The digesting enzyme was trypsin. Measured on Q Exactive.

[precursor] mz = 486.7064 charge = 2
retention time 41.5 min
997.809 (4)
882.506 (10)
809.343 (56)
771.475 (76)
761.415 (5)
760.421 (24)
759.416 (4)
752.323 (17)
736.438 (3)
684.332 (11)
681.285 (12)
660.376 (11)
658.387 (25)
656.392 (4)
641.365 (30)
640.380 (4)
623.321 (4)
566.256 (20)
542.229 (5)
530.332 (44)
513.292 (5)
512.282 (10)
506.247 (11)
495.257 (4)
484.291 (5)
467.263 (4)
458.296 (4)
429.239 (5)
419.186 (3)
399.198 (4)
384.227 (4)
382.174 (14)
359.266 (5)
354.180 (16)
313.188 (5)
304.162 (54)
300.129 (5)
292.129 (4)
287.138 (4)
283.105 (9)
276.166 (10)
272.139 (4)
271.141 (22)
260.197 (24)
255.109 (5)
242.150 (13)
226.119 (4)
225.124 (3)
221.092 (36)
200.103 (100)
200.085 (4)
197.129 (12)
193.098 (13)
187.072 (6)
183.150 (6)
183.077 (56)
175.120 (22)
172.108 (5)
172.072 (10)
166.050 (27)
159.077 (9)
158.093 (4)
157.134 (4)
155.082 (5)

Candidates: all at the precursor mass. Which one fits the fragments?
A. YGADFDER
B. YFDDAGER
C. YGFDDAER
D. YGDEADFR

Pick A, YGADFDER. Totals of matched b and y ions: 9 for A, 3 for B, 5 for C and 4 for D.

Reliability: 99%
Assignments: y1-17 (158.093) | y1 (175.120) | a2 (193.098) | b2 (221.092) | y2-17 (287.138) | b3 (292.129) | y2 (304.162) | y3 (419.186) | y4 (566.256) | y5 (681.285) | y6 (752.323) | y7 (809.343)